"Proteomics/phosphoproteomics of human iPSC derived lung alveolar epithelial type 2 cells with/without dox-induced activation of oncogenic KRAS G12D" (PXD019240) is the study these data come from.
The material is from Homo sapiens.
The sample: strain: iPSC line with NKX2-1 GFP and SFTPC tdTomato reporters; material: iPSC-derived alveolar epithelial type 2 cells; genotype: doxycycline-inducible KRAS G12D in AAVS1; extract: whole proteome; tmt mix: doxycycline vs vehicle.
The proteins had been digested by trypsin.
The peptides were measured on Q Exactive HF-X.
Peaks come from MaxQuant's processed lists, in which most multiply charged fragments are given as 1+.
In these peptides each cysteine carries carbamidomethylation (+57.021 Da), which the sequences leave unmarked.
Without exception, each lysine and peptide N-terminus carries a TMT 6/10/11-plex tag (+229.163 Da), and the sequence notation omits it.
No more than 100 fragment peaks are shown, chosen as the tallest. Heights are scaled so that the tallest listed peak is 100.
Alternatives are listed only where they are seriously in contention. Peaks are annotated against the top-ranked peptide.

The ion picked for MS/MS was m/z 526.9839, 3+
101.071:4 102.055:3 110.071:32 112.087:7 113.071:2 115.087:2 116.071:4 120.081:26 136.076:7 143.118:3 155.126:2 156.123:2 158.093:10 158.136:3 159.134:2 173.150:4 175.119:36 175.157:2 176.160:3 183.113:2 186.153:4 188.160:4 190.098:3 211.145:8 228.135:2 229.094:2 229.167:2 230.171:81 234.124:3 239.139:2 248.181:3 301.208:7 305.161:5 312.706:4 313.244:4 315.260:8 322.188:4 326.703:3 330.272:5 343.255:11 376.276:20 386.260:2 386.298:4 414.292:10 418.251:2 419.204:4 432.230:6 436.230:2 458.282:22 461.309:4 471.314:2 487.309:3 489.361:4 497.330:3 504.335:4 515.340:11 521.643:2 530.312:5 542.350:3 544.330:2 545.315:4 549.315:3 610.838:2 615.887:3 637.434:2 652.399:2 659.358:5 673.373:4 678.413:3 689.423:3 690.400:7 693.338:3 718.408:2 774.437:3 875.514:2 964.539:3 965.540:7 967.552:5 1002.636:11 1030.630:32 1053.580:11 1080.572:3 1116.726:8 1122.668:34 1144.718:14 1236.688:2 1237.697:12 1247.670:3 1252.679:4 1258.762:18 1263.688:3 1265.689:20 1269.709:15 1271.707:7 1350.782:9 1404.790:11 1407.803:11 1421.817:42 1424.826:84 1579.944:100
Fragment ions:
m/z 175.119: y1
m/z 322.188: y2
m/z 436.230: y3
m/z 549.315: y4
m/z 1236.688: y8
m/z 343.255: b1
m/z 458.282: b2
m/z 545.315: b3
m/z 673.373: b4
m/z 1030.630: b5
m/z 158.093: y1-NH3
m/z 305.161: y2-NH3
m/z 419.204: y3-NH3
m/z 315.260: a1
m/z 1002.636: a5
m/z 101.071: immonium Q
m/z 112.087: immonium R-NH3
m/z 120.081: immonium F
m/z 230.171: cleaved tag
Proposed sequence: IDSQKLNFR (confidence 0.99)
Formula: C65[13C]8H121N17[15N]2O19
Explained intensity: 29%
Bond coverage: 8 of 8
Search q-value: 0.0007
Protein: Microtubule-associated protein 2 (MAP2, P11137)
Residues: 1757-1765
Residues whose order the peaks leave open: none